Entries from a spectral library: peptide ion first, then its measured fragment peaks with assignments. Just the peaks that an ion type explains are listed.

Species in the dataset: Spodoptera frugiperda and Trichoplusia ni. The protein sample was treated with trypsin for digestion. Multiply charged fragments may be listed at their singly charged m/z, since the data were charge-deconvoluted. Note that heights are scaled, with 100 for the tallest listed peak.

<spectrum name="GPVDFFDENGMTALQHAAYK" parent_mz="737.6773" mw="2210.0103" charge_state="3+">
<x>155.082 127.087 120.081 263.104 1002.539 589.309 235.108 110.072 147.113 169.134 901.487 369.177 136.076 310.176 452.251 129.102 830.453 717.366 254.149 312.155 226.155 381.214 130.086 1190.599 157.134 700.342 242.150 197.129 410.171 1304.639 245.076 185.128 209.104 1133.585 236.138 362.170 280.140 663.311 778.343 215.103 392.146 443.202</x>
<I>100 74 55 29 28 25 24 23 22 19 18 18 18 17 16 16 16 15 15 15 14 14 12 12 9 8 8 7 7 7 7 6 5 5 5 5 5 5 5 4 4 4</I>
<ann>"b2" "a2" "imm. F" "int(DF)" "y9" "y5" "int(AY)" "imm. H" "y1" "int(PV-CO)" "y8" "b4" "imm. Y" "y2" "y4" "y1-H2O" "y7" "y6" "b3" "int(PVD)" "a3" "y3" "y1-NH3" "y11" "int(AL-CO)" "y6-NH3" "int(LQ)" "int(PV)" "int(DFF)" "y12" "int(DE)" "int(AL)" "int(HA)" "y10" "b3-H2O" "int(VDF)" "int(HAA)" "b6" "b7" "int(VD)" "int(FDE)" "int(HAAY)"</ann>
</spectrum>
Match confidence: 99%

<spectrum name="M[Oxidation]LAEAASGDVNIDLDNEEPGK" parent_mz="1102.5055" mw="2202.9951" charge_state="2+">
<x>301.187 261.127 233.132 332.164 1016.453 673.314 272.124 461.206 1601.730 1243.577 901.427 532.244 412.221 268.166 788.341 204.134 147.113 1672.770 1514.694 197.128 539.284 201.087 430.234 129.102 1342.652 343.162 397.209 468.247 1129.537 283.176 186.124 1743.800 603.282 559.276 541.265 1457.680 504.251 385.209 173.092 373.133 413.207 130.086 185.129 514.232 456.245</x>
<I>100 85 61 59 26 24 20 19 19 18 18 17 16 16 16 14 12 11 11 11 10 10 10 10 9 8 8 8 8 8 7 7 6 5 5 5 5 5 4 4 4 4 4 4 4</I>
<ann>"y3" "b2" "a2" "b3" "y9" "y6" "int(AEA)" "b4" "y15" "y11" "y8" "b5" "y4-H2O" "b3-CH4SO" "y7" "y2" "y1" "y16" "y14" "b2-CH4SO" "b6-CH4SO" "int(AE)" "y4" "y1-H2O" "y12" "int(NID)" "b4-CH4SO" "b5-CH4SO" "y10" "y3-H2O" "y2-H2O" "y17" "b6" "y5" "y5-H2O" "y13" "a5" "int(LAEA)" "int(AE-CO)" "int(NEE)" "y4-NH3" "y1-NH3" "int(LA)" "b5-H2O" "int(NIDL)"</ann>
</spectrum>
Match confidence: 99%